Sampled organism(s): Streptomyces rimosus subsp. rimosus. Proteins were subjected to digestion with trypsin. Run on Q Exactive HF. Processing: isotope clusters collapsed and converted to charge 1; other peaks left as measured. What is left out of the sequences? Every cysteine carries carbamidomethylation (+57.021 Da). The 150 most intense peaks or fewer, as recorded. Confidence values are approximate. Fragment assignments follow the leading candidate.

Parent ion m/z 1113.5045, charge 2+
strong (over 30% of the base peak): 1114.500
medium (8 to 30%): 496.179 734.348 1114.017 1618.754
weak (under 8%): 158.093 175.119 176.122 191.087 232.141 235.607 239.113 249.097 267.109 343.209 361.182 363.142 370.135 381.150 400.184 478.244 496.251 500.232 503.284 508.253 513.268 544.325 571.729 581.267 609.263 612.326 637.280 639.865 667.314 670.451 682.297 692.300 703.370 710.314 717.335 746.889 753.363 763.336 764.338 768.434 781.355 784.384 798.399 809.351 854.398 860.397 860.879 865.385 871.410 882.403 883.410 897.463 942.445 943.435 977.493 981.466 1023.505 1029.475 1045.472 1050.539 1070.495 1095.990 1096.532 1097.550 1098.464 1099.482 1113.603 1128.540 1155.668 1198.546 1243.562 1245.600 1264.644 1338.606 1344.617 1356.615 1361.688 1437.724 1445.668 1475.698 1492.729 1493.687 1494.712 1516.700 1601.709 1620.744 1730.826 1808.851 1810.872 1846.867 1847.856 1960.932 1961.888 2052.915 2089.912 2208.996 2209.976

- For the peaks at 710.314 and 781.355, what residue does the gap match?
  Here the gap is 71.041, a match for alanine (A) with its residue mass of 71.037.

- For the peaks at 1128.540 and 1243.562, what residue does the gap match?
  The gap amounts to 115.022; the matching residue is aspartate (D) at residue mass 115.027.

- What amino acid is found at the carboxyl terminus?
  R, that is, arginine.

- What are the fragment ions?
  158.093 (y1-17), 175.119 (y1), 176.122 (y1 M+1), 239.113 (a2), 249.097 (b2-18), 267.109 (b2), 361.182 (y3), 363.142 (b3-18), 381.150 (b3), 496.179 (b4), 508.253 (y4), 581.267 (a5), 609.263 (b5), 692.300 (b6-18), 710.314 (b6), 734.348 (y6), 763.336 (b7-18), 781.355 (b7), 854.398 (a8), 871.410 (y7), 882.403 (b8), 942.445 (y8), 1029.475 (y9), 1098.464 (b10), 1128.540 (y10), 1243.562 (y11), 1344.617 (y12), 1445.668 (y13), 1516.700 (y14), 1730.826 (y16)

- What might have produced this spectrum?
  {"HENDITATTDVSAHPEFADR": "99%"}

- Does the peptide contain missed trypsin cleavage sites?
  The peptide contains none.

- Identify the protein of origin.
  glycerophosphodiester phosphodiesterase (glpQ3, A0ABY3ZBL2), residues 97 to 116.